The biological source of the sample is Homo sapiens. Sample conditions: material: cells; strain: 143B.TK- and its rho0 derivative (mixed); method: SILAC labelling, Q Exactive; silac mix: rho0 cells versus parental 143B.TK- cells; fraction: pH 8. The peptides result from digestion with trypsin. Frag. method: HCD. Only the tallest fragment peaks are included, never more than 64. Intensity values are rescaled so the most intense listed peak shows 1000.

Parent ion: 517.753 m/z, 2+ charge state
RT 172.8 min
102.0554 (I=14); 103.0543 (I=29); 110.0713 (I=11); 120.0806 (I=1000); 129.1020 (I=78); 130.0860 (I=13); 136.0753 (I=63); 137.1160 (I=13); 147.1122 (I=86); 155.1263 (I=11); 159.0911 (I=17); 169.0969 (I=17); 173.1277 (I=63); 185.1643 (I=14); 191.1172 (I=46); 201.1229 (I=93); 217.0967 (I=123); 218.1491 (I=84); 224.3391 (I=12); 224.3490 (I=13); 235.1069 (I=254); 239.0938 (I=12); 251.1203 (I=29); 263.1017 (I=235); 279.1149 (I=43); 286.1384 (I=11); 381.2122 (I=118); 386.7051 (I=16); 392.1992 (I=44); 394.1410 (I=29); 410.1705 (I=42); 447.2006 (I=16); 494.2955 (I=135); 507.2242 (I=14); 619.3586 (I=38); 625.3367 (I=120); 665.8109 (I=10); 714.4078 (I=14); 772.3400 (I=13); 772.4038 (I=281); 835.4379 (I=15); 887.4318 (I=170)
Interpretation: FDFMLYAK
Conf.: 99%
Alternative assignments: none
Theoretical neutral mass: 1033.4943 Da
Intensity explained: 85%
From protein: E3 ubiquitin-protein ligase UBR4 (UBR4, Q5T4S7)
Position in protein: 3711-3718
Neutral mass: 1033.491 Da
Peaks accounted for: 120.08 [imm. F]; 129.10 [y_1-H2O+]; 130.09 [y_1-NH3+]; 136.08 [imm. Y]; 147.11 [y_1+]; 201.12 [y_2-NH3+]; 218.15 [y_2+]; 235.11 [a_2+]; 251.12 [FM-CO internal]; 263.10 [b_2+]; 279.11 [FM internal]; 381.21 [y_3+]; 386.71 [y_6++]; 392.20 [FML internal]; 394.14 [DFM internal]; 410.17 [b_3+]; 494.30 [y_4+]; 507.22 [DFML internal]; 625.34 [y_5+]; 772.40 [y_6+]; 887.43 [y_7+]